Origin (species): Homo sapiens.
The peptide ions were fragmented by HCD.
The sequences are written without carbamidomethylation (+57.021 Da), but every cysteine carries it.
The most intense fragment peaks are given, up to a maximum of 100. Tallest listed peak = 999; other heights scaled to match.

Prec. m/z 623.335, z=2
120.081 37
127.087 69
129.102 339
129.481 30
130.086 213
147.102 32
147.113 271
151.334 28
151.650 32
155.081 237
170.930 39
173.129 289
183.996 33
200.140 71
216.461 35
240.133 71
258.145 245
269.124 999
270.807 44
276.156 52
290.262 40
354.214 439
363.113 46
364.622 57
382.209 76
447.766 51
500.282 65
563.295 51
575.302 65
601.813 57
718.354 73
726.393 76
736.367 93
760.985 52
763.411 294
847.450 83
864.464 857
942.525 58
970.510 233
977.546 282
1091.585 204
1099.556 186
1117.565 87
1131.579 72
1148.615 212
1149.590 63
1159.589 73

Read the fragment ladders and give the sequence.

The precursor sits at m/z 623.335 with charge 2+, so the neutral mass is 1244.655 Da.

From a start of water plus a proton (19.018), the y ions read from the C-terminal end:
y1 147.113: +128.095 = K
y2 276.156: +129.043 = E
y ion 763.411: +487.255 = a gap that this step does not resolve
y ion 864.464: +101.053 = T
y ion 977.546: +113.082 = L/I
y ion 1091.585: +114.039 = N
y ion 1148.615: +57.030 = G
MH+ - last y ion: 97.05 = P

b-ion ladder, read starting at the N-terminus, from a single proton (1.007):
b2 155.081: +154.074 = a gap that may be G + P (this step gives no order)
b3 269.124: +114.043 = N
b4 382.209: +113.085 = L/I
b ion 726.393: +344.184 = a gap that this step does not resolve
b ion 970.510: +244.117 = a gap that may be F + P, or L/I + M (this step gives no order)
b ion 1099.556: +129.046 = E
MH+ minus water minus the last b ion: 128.10 = K

Given the precursor mass, the b ion at 726.393 and the y ion at 763.411 break bonds that are 243.13 apart: a gap that may be D + K, or R + S (this step gives no order)

The steps fix PGNLT<243.13><244.117>EK, where a mass stands for residues that they leave open. L is written for L/I.

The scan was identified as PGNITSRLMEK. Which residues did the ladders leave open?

Gap 243.13 -> SR (243.133)
Gap 244.117 -> LM (244.125)
Its calculated mass is 1244.655 Da, and the precursor gives 1244.655.

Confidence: almost certain
Ion assignments:
- a2+, 127.087
- y1-H2O+, 129.102
- y1-NH3+, 130.086
- y1+, 147.113
- b2+, 155.081
- y2-H2O+, 258.145
- b3+, 269.124
- y2+, 276.156
- a4+, 354.214
- b4+, 382.209
- b7+, 726.393
- y6+, 763.411
- y7+, 864.464
- a9+, 942.525
- b9+, 970.510
- y8+, 977.546
- y9+, 1091.585
- b10+, 1099.556
- y10-NH3+, 1131.579
- y10+, 1148.615